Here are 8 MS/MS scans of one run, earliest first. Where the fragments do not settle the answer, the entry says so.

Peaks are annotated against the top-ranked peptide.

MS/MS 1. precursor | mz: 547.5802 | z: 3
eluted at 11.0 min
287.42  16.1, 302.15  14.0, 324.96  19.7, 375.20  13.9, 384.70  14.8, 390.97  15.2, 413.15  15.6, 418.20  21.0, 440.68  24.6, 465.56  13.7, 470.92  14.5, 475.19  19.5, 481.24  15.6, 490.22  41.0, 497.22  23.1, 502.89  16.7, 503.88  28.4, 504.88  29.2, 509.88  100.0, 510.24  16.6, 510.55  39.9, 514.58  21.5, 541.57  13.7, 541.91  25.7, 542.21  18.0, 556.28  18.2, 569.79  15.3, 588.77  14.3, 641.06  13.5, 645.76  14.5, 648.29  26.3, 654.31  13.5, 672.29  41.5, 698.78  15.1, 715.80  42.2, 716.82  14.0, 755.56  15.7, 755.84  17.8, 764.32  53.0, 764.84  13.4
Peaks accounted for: 375.20 y4, 490.22 y5 +N[Deamidated], 648.29 y7 +SA, 672.29 y13 2+, 715.80 y14 2+ +S, 764.32 y15 2+ +P, 509.88 y15 3+, 497.22 b9 2+, 541.57 p-H2O 3+, 541.91 p-NH3 3+
Peptide: LPSNQHSNDSAN[Deamidated]GNGK (strong, 85%); else something else (very weak, 15%)
Formula: C64H101N23O28
Precursor mass error: +0.1 ppm
Cleavages seen: 6 of 15
From protein: Trinucleotide repeat-containing gene 6A protein (TNRC6A, Q8NDV7)

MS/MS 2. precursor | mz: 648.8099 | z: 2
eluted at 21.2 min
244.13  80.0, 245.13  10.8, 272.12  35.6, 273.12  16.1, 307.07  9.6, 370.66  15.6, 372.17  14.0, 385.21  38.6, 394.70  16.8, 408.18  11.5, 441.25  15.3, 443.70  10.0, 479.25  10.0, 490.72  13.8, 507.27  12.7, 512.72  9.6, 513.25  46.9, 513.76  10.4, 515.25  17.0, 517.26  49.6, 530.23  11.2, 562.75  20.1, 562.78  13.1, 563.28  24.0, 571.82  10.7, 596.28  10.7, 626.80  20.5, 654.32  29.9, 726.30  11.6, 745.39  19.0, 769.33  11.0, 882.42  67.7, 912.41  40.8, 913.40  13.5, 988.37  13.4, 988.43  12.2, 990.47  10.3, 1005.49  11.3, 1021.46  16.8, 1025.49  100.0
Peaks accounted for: 517.26 y5, 654.32 y6 +H, 912.41 y8 +EE, 1025.49 y9 +I, 513.25 y9 2+, 562.78 y10 2+ +V, 272.12 b2 +[Carbamidomethyl]-DV, 385.21 b3 +I, 1021.46 b9, 244.13 a2
Peptide: [Carbamidomethyl]-DVIEEHGPSEK (moderate, 70%); else D[Carbamidomethyl]VIEEHGPSEK (very weak, 15%)
Same sequence; the site is what is uncertain.
From protein: RNA-binding protein FXR1 (FXR1, P51114)

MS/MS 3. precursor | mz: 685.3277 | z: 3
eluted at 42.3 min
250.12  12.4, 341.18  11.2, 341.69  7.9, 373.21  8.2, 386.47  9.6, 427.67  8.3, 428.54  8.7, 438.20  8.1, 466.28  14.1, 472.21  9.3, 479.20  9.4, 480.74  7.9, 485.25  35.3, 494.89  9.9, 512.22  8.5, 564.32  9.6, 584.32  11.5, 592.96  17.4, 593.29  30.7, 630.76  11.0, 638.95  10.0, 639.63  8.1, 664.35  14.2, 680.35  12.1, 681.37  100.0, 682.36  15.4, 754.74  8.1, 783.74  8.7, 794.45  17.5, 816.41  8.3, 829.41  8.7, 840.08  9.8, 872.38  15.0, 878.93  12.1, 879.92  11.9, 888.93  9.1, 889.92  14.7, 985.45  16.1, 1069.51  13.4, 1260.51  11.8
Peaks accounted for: 485.25 y4, 584.32 y5 +V, 681.37 y6 +P, 341.18 y6 2+, 794.45 y7 +L, 1069.51 y9 +C[Carbamidomethyl]D, 888.93 y15 2+, 592.96 y15 3+, 512.22 b4, 872.38 b7 +LC[Carbamidomethyl]S, 985.45 b8 +I, 1260.51 b10 +C[Carbamidomethyl]D, 630.76 b10 2+, 664.35 y6-NH3, 879.92 y15-H2O 2+, 250.12 a2
Peptide: [Carbamidomethyl]-GYPHLC[Carbamidomethyl]SIC[Carbamidomethyl]DLPVHSNK (moderate, 65%); else something else (very weak, 35%)

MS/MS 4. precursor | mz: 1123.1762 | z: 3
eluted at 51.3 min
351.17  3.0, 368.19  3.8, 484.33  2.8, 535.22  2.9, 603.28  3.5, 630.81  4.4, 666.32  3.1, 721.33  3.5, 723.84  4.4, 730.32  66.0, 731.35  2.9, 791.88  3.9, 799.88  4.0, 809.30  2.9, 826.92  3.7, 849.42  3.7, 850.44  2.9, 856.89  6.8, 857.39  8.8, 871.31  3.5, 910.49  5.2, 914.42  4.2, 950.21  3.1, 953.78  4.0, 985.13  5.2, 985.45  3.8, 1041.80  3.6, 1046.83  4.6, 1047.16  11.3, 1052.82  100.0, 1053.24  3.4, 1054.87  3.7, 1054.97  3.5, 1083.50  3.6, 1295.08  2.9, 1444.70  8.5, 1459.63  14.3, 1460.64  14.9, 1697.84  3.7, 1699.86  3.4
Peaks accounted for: no assignments
Peptide: no confident match

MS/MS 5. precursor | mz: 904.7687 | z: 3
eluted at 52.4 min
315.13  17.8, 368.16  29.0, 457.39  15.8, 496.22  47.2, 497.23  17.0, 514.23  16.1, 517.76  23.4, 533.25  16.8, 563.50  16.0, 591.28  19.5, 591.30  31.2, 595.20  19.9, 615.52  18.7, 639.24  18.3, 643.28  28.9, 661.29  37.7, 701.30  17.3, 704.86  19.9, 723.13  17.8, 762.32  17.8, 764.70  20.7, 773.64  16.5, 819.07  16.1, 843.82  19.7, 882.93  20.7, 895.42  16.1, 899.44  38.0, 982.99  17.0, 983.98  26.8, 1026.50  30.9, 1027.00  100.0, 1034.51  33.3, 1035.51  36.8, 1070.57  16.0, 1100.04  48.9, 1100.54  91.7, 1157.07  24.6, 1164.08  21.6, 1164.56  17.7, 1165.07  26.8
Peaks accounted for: 1034.51 y10, 517.76 y10 2+, 591.30 y11 2+ +F, 882.93 y16 2+, 982.99 y18 2+ +SL, 1026.50 y19 2+ +S, 1100.04 y20 2+ +F, 1164.08 y21 2+ +Q, 661.29 b5, 1164.56 y11-NH3, 368.16 b3-H2O, 496.22 b4-H2O, 643.28 b5-H2O, 1035.51 y10 13C, 1100.54 y20 2+ 13C
Peptide: Q[Deamidated]QQQFSSLDDKPQFPGASAEFIDK (moderate, 65%); else QQQQ[Deamidated]FSSLDDKPQFPGASAEFIDK (very weak, 5%); else QQQQFSSLDDKPQFPGASAEFIDK with an M+1 precursor (very weak, 5%); else QQQ[Deamidated]QFSSLDDKPQFPGASAEFIDK (very weak, 5%); else something else (very weak, 20%)
From protein: 2-oxoisovalerate dehydrogenase subunit alpha, mitochondrial (BCKDHA, P12694)

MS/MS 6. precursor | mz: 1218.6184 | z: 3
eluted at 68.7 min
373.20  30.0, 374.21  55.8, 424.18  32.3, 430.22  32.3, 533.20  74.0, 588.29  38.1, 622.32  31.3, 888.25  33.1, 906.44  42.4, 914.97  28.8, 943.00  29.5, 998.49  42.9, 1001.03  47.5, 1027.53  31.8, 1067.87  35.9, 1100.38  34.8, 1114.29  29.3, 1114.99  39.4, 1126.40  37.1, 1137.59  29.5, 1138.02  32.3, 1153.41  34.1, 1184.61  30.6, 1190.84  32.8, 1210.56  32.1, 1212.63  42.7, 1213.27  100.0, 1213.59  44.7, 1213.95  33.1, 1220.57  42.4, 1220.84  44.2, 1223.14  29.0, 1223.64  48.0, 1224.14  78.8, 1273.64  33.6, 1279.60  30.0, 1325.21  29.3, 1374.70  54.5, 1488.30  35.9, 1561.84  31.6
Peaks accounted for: 373.20 y3 +PEK, 998.49 y17 2+, 1223.14 y21 2+, 1273.64 y22 2+ +T, 1374.70 y24 2+ +TT, 533.20 b5, 906.44 b8 +FLL, 1212.63 p-H2O 3+, 1223.64 y21 2+ 13C, 1224.14 y21 2+ 13C2
Peptide: C[Carbamidomethyl]SEGVFLLTTTPRPVIVEPLEQLDD[Carbamidomethyl]EDGLPEK (very weak, 5%); else C[Carbamidomethyl]SEGVFLLTTTPRPVIVEPLEQLDDED[Carbamidomethyl]GLPEK (very weak, 5%); else C[Carbamidomethyl]SEGVFLLTTTPRPVIVEPLEQLD[Carbamidomethyl]DEDGLPEK (very weak, 5%); else C[Carbamidomethyl]SEGVFLLTTTPRPVIVEPLEQLDDE[Carbamidomethyl]DGLPEK (very weak, 5%); else something else (moderate, 80%)
Same sequence; the site is what is uncertain.

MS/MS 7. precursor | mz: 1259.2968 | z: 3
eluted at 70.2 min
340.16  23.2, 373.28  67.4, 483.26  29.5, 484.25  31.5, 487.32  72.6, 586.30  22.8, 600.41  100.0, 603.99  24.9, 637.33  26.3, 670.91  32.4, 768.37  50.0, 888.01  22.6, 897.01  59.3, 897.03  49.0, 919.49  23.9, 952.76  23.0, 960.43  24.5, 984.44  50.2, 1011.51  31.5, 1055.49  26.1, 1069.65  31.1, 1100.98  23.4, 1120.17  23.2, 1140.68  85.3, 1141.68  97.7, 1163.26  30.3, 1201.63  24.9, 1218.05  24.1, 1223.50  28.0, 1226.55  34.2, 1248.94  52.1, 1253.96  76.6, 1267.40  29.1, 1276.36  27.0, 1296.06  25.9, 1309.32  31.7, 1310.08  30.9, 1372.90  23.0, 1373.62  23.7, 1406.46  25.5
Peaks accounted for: 373.28 y3 +LIK, 487.32 y4 +N, 600.41 y5 +L, 1069.65 y9, 1140.68 y10 +A, 670.91 y12 2+ +TV, 897.01 y17 2+, 1201.63 y23 2+, 483.26 b5, 637.33 b7 +PG, 768.37 b8 +M, 984.44 b10 +SE, 1055.49 b11 +A, 1226.55 b13 +GN, 1373.62 b14 +F, 888.01 y17-H2O 2+, 340.16 PANG internal, 1141.68 y10 13C
Peptide: APISNPGMSEAGNFGGNSFM[Oxidation]PANGLTVAQNQVLNLIK with an M+1 precursor (strong, 85%); else something else (very weak, 15%)
Formula: C163H260N46O53S2
Cleavages seen: 14 of 36
From protein: Replication protein A 32 kDa subunit (RPA2, P15927)

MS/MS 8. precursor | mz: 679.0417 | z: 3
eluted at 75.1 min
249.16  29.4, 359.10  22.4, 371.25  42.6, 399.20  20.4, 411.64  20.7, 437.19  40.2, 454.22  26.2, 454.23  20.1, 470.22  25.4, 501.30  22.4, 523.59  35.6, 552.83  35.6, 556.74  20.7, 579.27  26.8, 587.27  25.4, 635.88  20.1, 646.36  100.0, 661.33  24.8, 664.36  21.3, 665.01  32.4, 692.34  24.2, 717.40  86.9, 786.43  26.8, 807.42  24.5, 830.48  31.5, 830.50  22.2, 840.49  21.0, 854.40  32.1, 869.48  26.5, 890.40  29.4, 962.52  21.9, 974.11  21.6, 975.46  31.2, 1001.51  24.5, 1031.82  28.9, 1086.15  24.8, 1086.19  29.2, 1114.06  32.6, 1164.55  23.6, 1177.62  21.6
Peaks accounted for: 371.25 y3 +VPR, 646.36 y5 +FQ, 717.40 y6 +A, 830.48 y7 +I
Peptide: ALSELAALC[Carbamidomethyl]YLIAFQVPR (weak, 55%); else something else (weak, 45%)

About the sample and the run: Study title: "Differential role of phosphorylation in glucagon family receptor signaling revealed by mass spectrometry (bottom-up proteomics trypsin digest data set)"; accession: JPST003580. Sampled organism(s): Homo sapiens. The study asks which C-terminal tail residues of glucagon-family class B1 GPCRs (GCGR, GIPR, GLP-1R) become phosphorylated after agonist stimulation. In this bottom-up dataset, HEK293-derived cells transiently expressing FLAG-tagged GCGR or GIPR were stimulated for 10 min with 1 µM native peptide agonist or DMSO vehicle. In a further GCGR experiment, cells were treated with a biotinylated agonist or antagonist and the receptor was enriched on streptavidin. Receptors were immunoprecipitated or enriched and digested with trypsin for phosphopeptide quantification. FreeStyle 293-F lysates; anti-FLAG (or streptavidin) enrichment on AssayMap Bravo; reduction, alkylation, trypsin/Lys-C digest; nanoElute C18 80 min gradient on timsTOF Pro, DDA-PASEF and DIA-PASEF; Mascot search and Skyline quantification. The sample: strain: FreeStyle 293-F; material: cells; treatment: biotinylated GCGR antagonist; dose: 1 µM; time: 10 min. Enzyme: trypsin.